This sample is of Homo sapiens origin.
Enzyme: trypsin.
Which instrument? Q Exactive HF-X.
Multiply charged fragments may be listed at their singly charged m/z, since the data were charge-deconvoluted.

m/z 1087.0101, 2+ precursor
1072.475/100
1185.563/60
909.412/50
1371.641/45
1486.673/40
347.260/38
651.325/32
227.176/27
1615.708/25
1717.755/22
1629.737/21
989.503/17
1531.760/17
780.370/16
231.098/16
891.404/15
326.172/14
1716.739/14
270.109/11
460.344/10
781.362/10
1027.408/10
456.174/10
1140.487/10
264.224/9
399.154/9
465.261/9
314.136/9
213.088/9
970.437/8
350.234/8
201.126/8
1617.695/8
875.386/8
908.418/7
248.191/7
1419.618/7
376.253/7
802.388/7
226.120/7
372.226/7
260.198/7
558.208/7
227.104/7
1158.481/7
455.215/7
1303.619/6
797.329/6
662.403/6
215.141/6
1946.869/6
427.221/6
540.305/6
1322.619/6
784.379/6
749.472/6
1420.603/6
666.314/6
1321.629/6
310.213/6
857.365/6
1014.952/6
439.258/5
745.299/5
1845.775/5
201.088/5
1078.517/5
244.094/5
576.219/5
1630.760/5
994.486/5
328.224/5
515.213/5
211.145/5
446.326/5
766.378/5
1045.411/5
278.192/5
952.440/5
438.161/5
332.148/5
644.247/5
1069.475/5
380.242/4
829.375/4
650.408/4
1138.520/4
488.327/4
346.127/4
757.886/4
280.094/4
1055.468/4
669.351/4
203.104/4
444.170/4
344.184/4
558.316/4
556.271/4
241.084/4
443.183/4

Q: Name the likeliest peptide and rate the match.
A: LLTETEDWLYEEGEDQAK(+4) [firm]

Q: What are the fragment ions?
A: 350.234 [y3], 465.261 [y4], 651.325 [y6], 780.370 [y7], 909.412 [y8], 1072.475 [y9], 1185.563 [y10], 1371.641 [y11], 1486.673 [y12], 1615.708 [y13], 227.176 [b2], 328.224 [b3], 558.316 [b5], 802.388 [b7], 891.404 [y8-H2O], 310.213 [b3-H2O], 439.258 [b4-H2O], 540.305 [b5-H2O], 669.351 [b6-H2O], 784.379 [b7-H2O], 203.104 [int(TE-CO)], 213.088 [int(TE-H2O)], 215.141 [int(LT)], 231.098 [int(TE)], 244.094 [int(DQ)], 314.136 [int(TET-H2O)], 326.172 [int(LTE-H2O)], 332.148 [int(TET)], 344.184 [int(LTE)], 346.127 [int(TED)], 444.170 [int(EDQA)]